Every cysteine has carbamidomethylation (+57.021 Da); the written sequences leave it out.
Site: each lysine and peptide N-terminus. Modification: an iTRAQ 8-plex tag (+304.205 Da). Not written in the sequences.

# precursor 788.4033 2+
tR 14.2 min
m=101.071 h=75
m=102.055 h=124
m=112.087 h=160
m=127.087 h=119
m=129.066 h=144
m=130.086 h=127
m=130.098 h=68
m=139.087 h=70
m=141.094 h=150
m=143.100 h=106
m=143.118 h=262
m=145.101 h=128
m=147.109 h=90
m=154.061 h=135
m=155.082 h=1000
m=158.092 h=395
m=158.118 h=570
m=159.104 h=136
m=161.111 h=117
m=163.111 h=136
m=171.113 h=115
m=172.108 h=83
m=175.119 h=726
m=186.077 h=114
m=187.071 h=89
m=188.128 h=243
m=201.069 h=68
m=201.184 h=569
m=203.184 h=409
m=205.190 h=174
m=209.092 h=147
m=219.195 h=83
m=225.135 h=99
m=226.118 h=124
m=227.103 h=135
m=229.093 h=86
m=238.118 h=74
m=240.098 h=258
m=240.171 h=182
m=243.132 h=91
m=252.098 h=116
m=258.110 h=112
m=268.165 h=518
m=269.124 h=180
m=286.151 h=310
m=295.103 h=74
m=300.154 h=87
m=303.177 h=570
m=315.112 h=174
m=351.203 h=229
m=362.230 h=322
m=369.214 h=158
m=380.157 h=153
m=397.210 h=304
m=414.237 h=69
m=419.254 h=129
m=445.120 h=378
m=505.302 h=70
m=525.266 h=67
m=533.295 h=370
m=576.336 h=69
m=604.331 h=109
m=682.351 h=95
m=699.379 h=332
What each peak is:
175.119	y1 +R
303.177	y2 +Q
699.379	y6
362.230	b1 +G
419.254	b2 +G
533.295	b3 +N
604.331	b4 +A
158.092	y1-NH3
286.151	y2-NH3
682.351	y6-NH3
505.302	a3
576.336	a4
268.165	int. PGL
300.154	int. GLE
397.210	int. EPGL
525.266	int. PGLEQ
101.071	immonium Q
102.055	immonium E
112.087	immonium R-NH3
Plausible peptides:
- GGNASGEPGLEQR (0.99)
Molecular formula: C57[13C]7H106N21[15N]O24
Mass error: -2.2 ppm
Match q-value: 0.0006
Protein match: Lysine-specific demethylase (Kdm3b, A0A8I5ZXX2)
Residues: 327-339

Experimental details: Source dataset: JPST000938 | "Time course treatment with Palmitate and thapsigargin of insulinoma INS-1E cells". Sample origin: Rattus rattus. Sample details: material: INS-1E insulinoma cells; strain: INS-1E. Digestion enzyme: trypsin. Mass spectrometer LTQ Orbitrap Velos, fragmentation HCD.